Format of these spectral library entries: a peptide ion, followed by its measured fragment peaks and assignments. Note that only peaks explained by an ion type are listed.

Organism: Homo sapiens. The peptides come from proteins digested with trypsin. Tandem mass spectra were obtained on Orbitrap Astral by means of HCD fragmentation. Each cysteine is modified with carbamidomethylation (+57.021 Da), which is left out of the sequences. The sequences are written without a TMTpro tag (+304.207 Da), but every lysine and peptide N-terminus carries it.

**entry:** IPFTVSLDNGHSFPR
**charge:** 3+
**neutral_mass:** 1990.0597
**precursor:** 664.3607
|M/Z|RA|label|
|-----|-----|-----|
|110.071|0.13|Imm-H|
|120.080|0.08|Imm-F|
|175.119|0.06|y1|
|272.170|0.12|y2|
|322.167|0.06|y5 2+|
|328.167|0.11|int. PFT-H2O|
|346.175|0.05|int. PFT|
|390.305|0.12|a1|
|407.698|0.07|y7 2+|
|418.298|1.00|b1|
|419.239|0.04|y3|
|465.216|0.05|y8 2+|
|488.259|0.08|y4-H2O|
|506.274|0.10|y4|
|634.425|0.07|a3|
|643.327|0.11|y5|
|658.357|0.08|precursor-H2O 3+|
|662.421|0.25|b3|
|700.347|0.06|y6|
|745.456|0.14|b4-H2O|
|763.460|0.14|b4|
|814.393|0.26|y7|
|929.422|0.15|y8|
|949.567|0.05|b6|
|1042.510|0.09|y9|
|1112.506|0.04|y10-NH3|
|1129.534|0.35|y10|
|1228.605|0.04|y11|
How sure: near certain